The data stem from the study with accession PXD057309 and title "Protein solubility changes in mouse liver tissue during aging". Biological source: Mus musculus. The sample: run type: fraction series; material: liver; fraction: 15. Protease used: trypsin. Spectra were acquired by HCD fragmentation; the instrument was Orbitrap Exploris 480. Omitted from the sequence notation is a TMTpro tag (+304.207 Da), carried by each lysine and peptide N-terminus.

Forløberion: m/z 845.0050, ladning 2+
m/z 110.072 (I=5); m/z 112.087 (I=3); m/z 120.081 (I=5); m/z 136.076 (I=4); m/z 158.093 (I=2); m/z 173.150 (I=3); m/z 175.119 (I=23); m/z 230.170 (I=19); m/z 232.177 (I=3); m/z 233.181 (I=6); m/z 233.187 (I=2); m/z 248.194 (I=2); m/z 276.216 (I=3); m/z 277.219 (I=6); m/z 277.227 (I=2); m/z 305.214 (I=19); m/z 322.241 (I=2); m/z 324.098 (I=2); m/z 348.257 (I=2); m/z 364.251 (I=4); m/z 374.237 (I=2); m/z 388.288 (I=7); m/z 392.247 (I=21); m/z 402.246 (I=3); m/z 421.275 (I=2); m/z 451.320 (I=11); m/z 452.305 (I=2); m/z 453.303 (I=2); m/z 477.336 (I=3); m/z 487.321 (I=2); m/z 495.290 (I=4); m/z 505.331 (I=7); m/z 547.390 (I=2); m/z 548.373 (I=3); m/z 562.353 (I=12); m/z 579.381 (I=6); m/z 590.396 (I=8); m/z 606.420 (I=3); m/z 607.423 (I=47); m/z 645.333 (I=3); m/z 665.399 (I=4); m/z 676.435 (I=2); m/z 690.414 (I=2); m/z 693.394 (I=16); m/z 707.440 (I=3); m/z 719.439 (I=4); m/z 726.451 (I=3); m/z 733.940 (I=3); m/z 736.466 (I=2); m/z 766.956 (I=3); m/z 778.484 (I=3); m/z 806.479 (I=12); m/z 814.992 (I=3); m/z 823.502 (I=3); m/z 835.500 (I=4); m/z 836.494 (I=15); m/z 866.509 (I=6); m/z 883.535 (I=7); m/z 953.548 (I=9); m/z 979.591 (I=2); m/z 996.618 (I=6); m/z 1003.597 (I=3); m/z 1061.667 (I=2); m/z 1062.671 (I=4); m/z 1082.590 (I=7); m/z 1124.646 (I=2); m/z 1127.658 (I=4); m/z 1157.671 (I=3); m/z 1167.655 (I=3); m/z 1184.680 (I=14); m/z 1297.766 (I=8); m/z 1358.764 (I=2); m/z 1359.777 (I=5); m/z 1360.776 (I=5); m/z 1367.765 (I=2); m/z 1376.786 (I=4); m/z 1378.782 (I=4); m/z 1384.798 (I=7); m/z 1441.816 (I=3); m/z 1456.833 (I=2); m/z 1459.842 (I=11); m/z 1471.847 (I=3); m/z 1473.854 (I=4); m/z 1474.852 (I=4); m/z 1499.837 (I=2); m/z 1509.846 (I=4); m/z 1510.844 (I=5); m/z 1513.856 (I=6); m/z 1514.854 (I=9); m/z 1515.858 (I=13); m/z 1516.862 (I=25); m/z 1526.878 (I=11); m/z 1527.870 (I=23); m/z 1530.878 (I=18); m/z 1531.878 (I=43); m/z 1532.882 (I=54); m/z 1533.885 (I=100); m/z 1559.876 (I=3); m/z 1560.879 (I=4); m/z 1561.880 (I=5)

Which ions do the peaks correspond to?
{"y1 +R": 175.12, "y2 +K": 607.42, "y3 +E": 736.47, "y4 +F": 883.54, "y5 +I": 996.62, "y6 +M": 1127.66, "y7 +G": 1184.68, "y8 +L": 1297.77, "b1 +S": 392.25, "b2 +L": 505.33, "b3 +G": 562.35, "b4 +M": 693.39, "b5 +I": 806.48, "b6 +F": 953.55, "b7 +E": 1082.59, "y1-NH3": 158.09, "y2-NH3": 590.40, "y3-NH3": 719.44, "y4-NH3": 866.51, "y5-NH3": 979.59, "y7-NH3": 1167.66, "b2-H2O": 487.32, "a1": 364.25, "a2": 477.34, "a4": 665.40, "a5": 778.48, "precursor-NH3(2+)": 836.49, "R-NH3 immonium": 112.09, "F immonium": 120.08, "tag ion": 305.21}

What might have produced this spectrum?
SLGMIFEKR, probability 0.99